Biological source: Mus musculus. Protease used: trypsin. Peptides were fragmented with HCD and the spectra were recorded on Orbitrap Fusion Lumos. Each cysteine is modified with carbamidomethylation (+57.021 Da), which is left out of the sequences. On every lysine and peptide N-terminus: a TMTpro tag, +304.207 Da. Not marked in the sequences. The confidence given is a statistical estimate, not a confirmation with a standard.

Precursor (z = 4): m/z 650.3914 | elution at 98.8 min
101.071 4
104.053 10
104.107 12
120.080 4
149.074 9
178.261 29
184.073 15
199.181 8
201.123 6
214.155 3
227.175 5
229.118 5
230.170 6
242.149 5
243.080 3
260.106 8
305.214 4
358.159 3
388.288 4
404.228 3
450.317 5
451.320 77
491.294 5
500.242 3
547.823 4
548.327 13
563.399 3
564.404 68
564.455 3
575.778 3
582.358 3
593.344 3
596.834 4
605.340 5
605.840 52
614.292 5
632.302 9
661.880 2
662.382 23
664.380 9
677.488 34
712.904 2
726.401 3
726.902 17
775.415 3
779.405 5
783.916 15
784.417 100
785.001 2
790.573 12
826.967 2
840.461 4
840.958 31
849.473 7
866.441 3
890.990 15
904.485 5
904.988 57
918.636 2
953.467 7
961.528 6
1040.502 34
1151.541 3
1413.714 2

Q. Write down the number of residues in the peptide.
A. Peptide length = 14 residues.

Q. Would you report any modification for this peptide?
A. No.

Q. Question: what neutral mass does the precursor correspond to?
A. By the relation M = (m/z − 1.00728) × 4, M is 2597.536 Da.

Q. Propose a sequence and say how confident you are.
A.
  WDGKDLEDLQILIK (confidence 99%)

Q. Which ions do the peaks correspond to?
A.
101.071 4 Q immonium
104.053 10 unknown
104.107 12 unknown
120.080 4 unknown
149.074 9 unknown
178.261 29 unknown
184.073 15 unknown
199.181 8 int(IL-CO)
201.123 6 int(DL-CO)
214.155 3 int(LQ-CO)
227.175 5 int(IL)
229.118 5 int(DL)
230.170 6 unknown
242.149 5 int(LQ)
243.080 3 unknown
260.106 8 unknown
305.214 4 cleaved tag
358.159 3 int(DLE)
388.288 4 unknown
404.228 3 unknown
450.317 5 unknown
451.320 77 y1
491.294 5 b1
500.242 3 unknown
547.823 4 unknown
548.327 13 b4²⁺
563.399 3 unknown
564.404 68 y2
564.455 3 unknown
575.778 3 unknown
582.358 3 unknown
593.344 3 unknown
596.834 4 b5-H2O²⁺
605.340 5 unknown
605.840 52 b5²⁺
614.292 5 unknown
632.302 9 unknown
661.880 2 unknown
662.382 23 b6²⁺
664.380 9 unknown
677.488 34 y3
712.904 2 unknown
726.401 3 unknown
726.902 17 b7²⁺
775.415 3 b8-H2O²⁺
779.405 5 unknown
783.916 15 unknown
784.417 100 b8²⁺
785.001 2 unknown
790.573 12 y4
826.967 2 unknown
840.461 4 unknown
840.958 31 b9²⁺
849.473 7 unknown
866.441 3 unknown
890.990 15 unknown
904.485 5 unknown
904.988 57 b10²⁺
918.636 2 y5
953.467 7 unknown
961.528 6 b11²⁺
1040.502 34 unknown
1151.541 3 unknown
1413.714 2 unknown

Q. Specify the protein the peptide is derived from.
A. Aconitate hydratase, mitochondrial (Aco2, Q99KI0), residues 574 to 587.